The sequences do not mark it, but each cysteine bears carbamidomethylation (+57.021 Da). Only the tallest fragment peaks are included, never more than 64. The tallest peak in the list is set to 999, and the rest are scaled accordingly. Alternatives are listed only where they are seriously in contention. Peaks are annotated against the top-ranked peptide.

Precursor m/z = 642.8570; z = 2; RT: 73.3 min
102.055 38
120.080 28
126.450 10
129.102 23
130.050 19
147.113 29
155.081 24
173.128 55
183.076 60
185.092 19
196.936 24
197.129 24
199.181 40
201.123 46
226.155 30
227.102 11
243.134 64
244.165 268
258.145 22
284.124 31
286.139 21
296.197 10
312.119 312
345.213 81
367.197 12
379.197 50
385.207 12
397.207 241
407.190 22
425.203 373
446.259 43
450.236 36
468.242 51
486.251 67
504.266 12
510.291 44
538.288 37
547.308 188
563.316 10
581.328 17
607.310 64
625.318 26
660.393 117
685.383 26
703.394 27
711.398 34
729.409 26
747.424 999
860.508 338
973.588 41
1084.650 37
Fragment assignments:
y1 +K 147.113
y2 +P 244.165
y3 +T 345.213
y4 +T 446.259
y5 +T 547.308
y6 +I 660.393
y7 +S 747.424
y8 +I 860.508
y9 +L 973.588
b2 +[Gln->pyro-Glu]-QA 183.076
b3 +E 312.119
b4 +L 425.203
b5 +I 538.288
b6 +S 625.318
y1-H2O 129.102
y2-H2O 226.155
y7-H2O 729.409
b4-H2O 407.190
b6-H2O 607.310
a2 155.081
a3 284.124
a4 397.207
a5 510.291
int IS-CO 173.128
int IS 201.123
int EL 243.134
imm(E) 102.055
Best hit: [Gln->pyro-Glu]-QAELISITTTPK, probability 0.99
Mods: cyclisation to pyroglutamate on the N-terminus
Calculated mass: 1283.6973 Da
Precursor error: +1.7 ppm
Explained intensity: 85%
Organism: Sordaria macrospora
Measured neutral mass: 1283.699 Da

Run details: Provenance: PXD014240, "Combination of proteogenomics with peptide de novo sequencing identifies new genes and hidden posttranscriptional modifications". Sample origin: Sordaria macrospora. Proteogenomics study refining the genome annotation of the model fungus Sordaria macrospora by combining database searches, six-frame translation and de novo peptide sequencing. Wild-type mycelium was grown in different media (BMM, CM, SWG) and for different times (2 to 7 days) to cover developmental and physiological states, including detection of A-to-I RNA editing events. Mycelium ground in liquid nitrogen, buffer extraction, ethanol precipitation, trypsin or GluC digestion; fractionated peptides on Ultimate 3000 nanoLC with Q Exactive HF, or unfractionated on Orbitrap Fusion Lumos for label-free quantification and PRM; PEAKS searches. Sample details: strain: R19027 (wild type); genotype: wild type; genome: PRJNA391581; material: mycelium; time: 7 days; medium: BMM liquid medium; method: trypsin digestion, pH 8. Peptides were generated by digestion with trypsin.